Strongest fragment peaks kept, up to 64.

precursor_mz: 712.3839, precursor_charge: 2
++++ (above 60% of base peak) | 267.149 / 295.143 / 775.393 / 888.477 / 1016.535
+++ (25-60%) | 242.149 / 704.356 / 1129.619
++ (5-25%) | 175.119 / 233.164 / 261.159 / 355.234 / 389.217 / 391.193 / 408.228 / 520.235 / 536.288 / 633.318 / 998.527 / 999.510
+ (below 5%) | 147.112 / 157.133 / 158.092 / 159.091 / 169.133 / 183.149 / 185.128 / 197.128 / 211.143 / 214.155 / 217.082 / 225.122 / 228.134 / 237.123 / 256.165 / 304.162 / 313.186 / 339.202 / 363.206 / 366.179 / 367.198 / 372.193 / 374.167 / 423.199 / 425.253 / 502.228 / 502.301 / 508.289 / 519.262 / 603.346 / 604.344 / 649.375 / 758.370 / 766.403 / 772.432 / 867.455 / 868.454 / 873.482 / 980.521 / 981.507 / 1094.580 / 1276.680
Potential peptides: {"FFIQLAALESER": "99%"}
Theoretical neutral mass: 1422.7507 Da
Intensity explained: 92%
Bond coverage: 11 of 11
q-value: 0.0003
Fragment assignments: 175.12 y1 | 304.16 y2 | 391.19 y3 | 520.24 y4 | 633.32 y5 | 704.36 y6 | 775.39 y7 | 888.48 y8 | 1016.54 y9 | 1129.62 y10 | 1276.68 y11 | 295.14 b2 | 408.23 b3 | 536.29 b4 | 649.38 b5 | 158.09 y1-17 | 374.17 y3-17 | 502.23 y4-18 | 758.37 y7-17 | 998.53 y9-18 | 999.51 y9-17 | 519.26 b4-17 | 267.15 a2 | 508.29 a4 | 157.13 internal LA-28 | 185.13 internal LA | 214.16 internal IQ-28 | 217.08 internal ES | 233.16 internal FI-28 | 242.15 internal IQ | 256.17 internal LAA | 261.16 internal FI | 313.19 internal QLA | 355.23 internal IQL | 389.22 internal FIQ | 502.30 internal FIQL

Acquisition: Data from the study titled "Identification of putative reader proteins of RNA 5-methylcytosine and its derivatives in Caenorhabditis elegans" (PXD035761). Species of origin: Caenorhabditis elegans. Recorded for this sample: material: whole worm lysate, RNA bait pulldown; time: gravid adult; medium: NGM plates with E. coli HB101. The proteins were cleaved with trypsin. Instrument: Q Exactive. Note that fragments of known charge are reported as if singly charged.